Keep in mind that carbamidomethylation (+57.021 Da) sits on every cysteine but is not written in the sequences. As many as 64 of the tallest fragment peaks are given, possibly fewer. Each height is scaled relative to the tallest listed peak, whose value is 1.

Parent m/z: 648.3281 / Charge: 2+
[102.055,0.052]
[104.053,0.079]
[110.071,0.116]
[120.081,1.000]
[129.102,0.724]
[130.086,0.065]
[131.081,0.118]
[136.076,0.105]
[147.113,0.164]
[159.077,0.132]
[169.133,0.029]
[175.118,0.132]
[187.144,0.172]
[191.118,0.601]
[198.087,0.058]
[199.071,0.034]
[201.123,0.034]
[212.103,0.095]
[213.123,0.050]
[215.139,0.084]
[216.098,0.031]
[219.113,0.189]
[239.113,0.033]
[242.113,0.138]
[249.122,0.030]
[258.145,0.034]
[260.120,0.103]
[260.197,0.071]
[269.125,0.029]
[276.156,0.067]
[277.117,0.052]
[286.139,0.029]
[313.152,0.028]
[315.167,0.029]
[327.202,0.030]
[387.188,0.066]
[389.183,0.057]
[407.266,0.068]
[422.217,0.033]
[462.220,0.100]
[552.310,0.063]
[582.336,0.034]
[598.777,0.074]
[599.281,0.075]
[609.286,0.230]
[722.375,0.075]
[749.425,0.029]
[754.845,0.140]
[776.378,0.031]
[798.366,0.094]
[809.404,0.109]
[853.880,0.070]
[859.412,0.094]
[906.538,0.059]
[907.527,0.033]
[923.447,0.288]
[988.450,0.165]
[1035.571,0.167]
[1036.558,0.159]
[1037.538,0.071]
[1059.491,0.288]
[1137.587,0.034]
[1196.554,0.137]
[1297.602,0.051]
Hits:
* SATINSIFGEEK 99%
PTMs: none; Intensity explained: 45%; Bonds covered: 8 of 11; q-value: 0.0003
Assignments:
102.055,immonium E
120.081,immonium F
129.102,y1-H2O
130.086,y1-NH3
131.081,a2
147.113,y1
159.077,b2
242.113,b3-H2O
258.145,y2-H2O
276.156,y2
315.167,internal INS
387.188,y3-H2O
462.220,y4
609.286,y5
722.375,y6
809.404,y7
923.447,y8
1137.587,y10

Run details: Digested with trypsin. Spectra were acquired on Q Exactive.